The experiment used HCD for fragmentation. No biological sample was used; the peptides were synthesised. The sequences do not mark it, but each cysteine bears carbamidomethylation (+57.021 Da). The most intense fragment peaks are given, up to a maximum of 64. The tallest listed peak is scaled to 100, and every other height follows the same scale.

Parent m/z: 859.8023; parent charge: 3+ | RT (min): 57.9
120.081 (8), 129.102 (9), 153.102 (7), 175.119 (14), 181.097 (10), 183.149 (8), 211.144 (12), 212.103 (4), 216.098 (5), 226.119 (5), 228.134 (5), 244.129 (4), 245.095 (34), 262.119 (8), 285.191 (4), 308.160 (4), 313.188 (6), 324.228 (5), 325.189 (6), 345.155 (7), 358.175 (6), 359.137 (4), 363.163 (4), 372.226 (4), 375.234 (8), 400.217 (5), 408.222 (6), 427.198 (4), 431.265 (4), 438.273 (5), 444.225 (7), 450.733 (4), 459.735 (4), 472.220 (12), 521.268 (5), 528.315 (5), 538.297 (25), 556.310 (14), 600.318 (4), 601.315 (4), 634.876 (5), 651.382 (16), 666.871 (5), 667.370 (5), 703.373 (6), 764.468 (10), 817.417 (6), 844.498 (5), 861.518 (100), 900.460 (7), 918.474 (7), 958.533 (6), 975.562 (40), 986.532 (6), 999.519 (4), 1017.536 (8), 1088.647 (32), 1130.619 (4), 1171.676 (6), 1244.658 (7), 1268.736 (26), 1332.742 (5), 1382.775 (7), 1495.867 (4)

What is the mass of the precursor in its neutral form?
The value is 2576.385 Da, the product of (m/z − 1.00728) and 3.

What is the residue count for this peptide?
The peptide is 23 residues long.

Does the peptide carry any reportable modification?
No, none.

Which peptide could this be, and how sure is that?
DKGVGVFMTVINPMLNPLIYSLR - 99%

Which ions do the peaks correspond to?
{"175.119": "y1+", "375.234": "y3+", "538.297": "y4+", "651.382": "y5+", "764.468": "y6+", "861.518": "y7+", "431.265": "y7++", "975.562": "y8+", "1088.647": "y9+", "244.129": "b2+", "400.217": "b4+", "556.310": "b6+", "703.373": "b7+", "521.268": "y4-NH3+", "844.498": "y7-NH3+", "958.533": "y8-NH3+", "1130.619": "y20-NH3++", "226.119": "b2-H2O+", "372.226": "a4+", "528.315": "a6+", "183.149": "internal-PL-CO", "211.144": "internal-PL", "212.103": "internal-NP", "228.134": "internal-IN", "285.191": "internal-KGV", "313.188": "internal-GVGV", "324.228": "internal-PLI", "325.189": "internal-INP", "438.273": "internal-LNPL", "120.081": "imm. F"}

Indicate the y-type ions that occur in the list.
y1, y3, y4, y5, y6, y7, y8 and y9.